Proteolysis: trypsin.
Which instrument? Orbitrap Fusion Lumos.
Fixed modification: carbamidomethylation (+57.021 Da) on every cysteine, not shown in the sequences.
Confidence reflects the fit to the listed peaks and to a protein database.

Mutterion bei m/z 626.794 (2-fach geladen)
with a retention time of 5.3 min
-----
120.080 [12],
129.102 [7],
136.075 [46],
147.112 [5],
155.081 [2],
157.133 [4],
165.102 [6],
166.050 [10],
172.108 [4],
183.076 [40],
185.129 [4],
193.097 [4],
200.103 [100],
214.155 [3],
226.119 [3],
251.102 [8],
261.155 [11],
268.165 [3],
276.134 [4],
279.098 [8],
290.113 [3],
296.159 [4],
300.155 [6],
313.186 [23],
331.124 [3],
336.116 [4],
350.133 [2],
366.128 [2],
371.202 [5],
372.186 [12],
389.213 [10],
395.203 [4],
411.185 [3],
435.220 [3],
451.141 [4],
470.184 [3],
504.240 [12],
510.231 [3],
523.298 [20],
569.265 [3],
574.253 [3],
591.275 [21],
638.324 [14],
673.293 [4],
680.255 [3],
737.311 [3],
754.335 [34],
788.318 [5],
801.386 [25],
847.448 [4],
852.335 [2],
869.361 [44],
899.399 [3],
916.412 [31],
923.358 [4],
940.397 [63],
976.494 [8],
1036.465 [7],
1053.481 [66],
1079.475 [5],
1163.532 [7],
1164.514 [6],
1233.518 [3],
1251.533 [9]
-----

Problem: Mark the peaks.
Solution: 147.112 = y1; 261.155 = y2; 389.213 = y3; 504.240 = y4; 591.275 = y5; 754.335 = y6; 869.361 = y7; 940.397 = y8; 1053.481 = y9; 200.103 = b2; 313.186 = b3; 129.102 = y1-18; 371.202 = y3-18; 372.186 = y3-17; 737.311 = y6-17; 852.335 = y7-17; 1163.532 = y10-18; 1164.514 = y10-17; 183.076 = b2-17; 296.159 = b3-17; 172.108 = a2; 157.133 = internal LA-28; 185.129 = internal LA; 251.102 = internal YS; 279.098 = internal DY; 300.155 = internal LAD; 331.124 = internal SDQ; 350.133 = internal ADY; 366.128 = internal DYS; 136.075 = imm. Y

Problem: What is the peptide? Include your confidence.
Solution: AQLADYSDQNK
Probability correct: 99%

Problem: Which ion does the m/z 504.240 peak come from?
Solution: mz=504.240; ion=y4; description=the last 4 residues (DQNK), charge 1+

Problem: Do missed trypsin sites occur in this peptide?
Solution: The peptide contains none.